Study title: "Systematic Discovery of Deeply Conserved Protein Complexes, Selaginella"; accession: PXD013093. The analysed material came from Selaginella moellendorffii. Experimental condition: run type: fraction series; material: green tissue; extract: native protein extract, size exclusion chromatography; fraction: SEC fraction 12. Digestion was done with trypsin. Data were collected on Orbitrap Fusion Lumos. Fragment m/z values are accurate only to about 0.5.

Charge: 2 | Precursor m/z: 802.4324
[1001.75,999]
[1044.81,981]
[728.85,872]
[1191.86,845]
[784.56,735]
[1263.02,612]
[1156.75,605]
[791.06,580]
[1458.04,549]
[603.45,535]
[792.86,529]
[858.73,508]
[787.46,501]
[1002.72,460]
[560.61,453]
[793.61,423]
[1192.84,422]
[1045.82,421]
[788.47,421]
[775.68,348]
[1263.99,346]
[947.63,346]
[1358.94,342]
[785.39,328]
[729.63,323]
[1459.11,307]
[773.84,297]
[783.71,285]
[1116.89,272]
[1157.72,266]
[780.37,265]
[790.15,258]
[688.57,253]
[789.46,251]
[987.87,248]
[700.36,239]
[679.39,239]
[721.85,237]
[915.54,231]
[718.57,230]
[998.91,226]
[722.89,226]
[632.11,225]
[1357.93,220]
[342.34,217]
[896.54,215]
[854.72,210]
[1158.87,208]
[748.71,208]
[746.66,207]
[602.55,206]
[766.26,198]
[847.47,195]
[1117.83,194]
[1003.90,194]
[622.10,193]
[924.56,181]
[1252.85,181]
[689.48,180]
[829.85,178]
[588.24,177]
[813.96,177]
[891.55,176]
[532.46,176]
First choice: DLLAFGEEQLELVK
Chance of being right: 99%
Modifications: none
Mass error: -0.2 ppm
Explained intensity: 38%
Backbone bonds with an ion: 9 of 13
Protein: Complex 1 LYR protein domain-containing protein (SELMODRAFT_105126, D8RZ62)
Location: 48-61
Precursor neutral mass: 1602.850 Da
Annotation: 342.34 [b3] | 532.46 [a5] | 560.61 [b5] | 632.11 [y11++] | 688.57 [y12++] | 718.57 [a7] | 746.66 [b7] | 793.61 [prec-H2O++] | 858.73 [y7] | 987.87 [y8] | 1044.81 [y9] | 1045.82 [y9 isotope] | 1116.89 [b10] | 1117.83 [b10 isotope] | 1191.86 [y10] | 1192.84 [y10 isotope] | 1263.02 [y11] | 1263.99 [y11 isotope] | 1357.93 [y12-H2O] | 1358.94 [b12] | 1458.04 [b13] | 1459.11 [b13 isotope]